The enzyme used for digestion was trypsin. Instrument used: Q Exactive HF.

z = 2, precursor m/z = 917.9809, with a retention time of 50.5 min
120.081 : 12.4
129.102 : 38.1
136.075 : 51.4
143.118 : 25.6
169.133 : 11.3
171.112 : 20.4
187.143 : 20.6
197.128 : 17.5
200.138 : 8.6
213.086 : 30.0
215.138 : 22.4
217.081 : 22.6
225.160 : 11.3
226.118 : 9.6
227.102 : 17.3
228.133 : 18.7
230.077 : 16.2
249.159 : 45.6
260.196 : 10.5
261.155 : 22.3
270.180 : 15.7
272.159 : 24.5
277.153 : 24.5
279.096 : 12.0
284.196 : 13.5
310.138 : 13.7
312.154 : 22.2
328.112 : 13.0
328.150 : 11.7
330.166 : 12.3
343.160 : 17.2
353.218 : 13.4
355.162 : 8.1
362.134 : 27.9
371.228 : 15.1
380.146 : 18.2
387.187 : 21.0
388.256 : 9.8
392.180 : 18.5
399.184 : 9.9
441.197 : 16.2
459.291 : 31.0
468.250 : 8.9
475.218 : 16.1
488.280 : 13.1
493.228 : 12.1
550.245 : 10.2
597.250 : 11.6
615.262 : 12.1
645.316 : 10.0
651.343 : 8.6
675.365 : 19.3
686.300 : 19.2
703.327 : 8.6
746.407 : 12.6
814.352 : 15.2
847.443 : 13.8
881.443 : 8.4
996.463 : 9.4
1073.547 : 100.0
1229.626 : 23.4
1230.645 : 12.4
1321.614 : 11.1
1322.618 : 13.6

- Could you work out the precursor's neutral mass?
  By the relation M = (m/z − 1.00728) × 2, M is 1833.947 Da.

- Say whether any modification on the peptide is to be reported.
  No, none to report.

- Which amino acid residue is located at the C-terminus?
  Lysine [K].

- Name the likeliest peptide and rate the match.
  LYDTLGVPETASEAQLK
Confidence: 90%

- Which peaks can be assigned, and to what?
  1073.547 [y10], 136.075 [imm Y], 249.159 [a2], 129.102 [y1-H2O], 459.291 [y4], 362.134 [int(YDT-H2O)], 272.159 [int(TLG)], 277.153 [b2], 1229.626 [y12], 312.154 [int(DTL-H2O)], 387.187 [int(DTLG)], 675.365 [y6], 392.180 [b3], 380.146 [int(YDT)], 475.218 [b4-H2O], 270.180 [int(LGV)], 371.228 [y3-NH3], 847.443 [y8], 310.138 [int(PET-H2O)], 746.407 [y7], 330.166 [int(DTL)], 493.228 [b4], 615.262 [int(PETASE)], 328.150 [int(PET)], 260.196 [y2], 645.316 [b6-H2O], 399.184 [int(PETA)], 388.256 [y3]

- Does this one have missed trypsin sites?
  Count: 0.